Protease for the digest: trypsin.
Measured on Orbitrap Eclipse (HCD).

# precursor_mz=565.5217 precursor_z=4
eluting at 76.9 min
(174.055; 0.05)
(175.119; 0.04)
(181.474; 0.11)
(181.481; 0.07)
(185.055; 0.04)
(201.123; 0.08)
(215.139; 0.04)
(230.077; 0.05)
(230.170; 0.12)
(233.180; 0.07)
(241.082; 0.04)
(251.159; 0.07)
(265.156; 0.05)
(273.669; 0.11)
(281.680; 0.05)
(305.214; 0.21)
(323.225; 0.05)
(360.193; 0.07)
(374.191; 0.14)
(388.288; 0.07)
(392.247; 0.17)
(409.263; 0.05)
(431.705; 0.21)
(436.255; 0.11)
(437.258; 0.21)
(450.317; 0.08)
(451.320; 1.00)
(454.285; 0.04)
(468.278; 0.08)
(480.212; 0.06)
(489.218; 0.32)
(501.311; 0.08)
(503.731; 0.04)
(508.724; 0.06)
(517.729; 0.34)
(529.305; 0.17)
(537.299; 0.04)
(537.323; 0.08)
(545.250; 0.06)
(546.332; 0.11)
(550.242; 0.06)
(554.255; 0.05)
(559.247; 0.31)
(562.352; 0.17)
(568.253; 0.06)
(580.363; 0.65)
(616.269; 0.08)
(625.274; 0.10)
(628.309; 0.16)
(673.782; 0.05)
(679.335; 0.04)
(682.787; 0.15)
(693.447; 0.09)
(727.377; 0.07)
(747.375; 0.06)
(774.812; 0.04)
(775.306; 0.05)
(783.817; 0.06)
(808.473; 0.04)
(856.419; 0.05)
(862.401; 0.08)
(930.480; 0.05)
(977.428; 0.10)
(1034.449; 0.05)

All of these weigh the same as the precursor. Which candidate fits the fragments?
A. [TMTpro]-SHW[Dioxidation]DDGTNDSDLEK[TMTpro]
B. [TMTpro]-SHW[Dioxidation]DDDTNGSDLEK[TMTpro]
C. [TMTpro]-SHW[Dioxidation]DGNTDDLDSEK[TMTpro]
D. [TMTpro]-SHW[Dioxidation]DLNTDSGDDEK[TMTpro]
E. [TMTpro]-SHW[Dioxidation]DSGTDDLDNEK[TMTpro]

A, namely [TMTpro]-SHW[Dioxidation]DDGTNDSDLEK[TMTpro]. b and y ions matched: 19 for A, 15 for B, 11 for C, 9 for D and 11 for E.

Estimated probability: 0.90
Marked peaks: {"451.320": "y1", "580.363": "y2", "517.729": "b6++", "489.218": "b5++", "559.247": "b7-H2O++", "305.214": "cleaved tag", "431.705": "b4++", "529.305": "b2", "392.247": "b1", "562.352": "y2-H2O", "682.787": "b9++", "374.191": "b3++", "625.274": "b8++", "977.428": "b5", "693.447": "y3", "501.311": "a2", "616.269": "b8-H2O++", "862.401": "b4", "508.724": "b6-H2O++", "568.253": "b7++", "747.375": "b3", "783.817": "b11++", "480.212": "b5-H2O++", "281.680": "y2-H2O++", "230.077": "int. ND", "673.782": "b9-H2O++", "1034.449": "b6", "265.156": "b2++", "775.306": "b11-NH3++", "808.473": "y4", "774.812": "b11-H2O++"}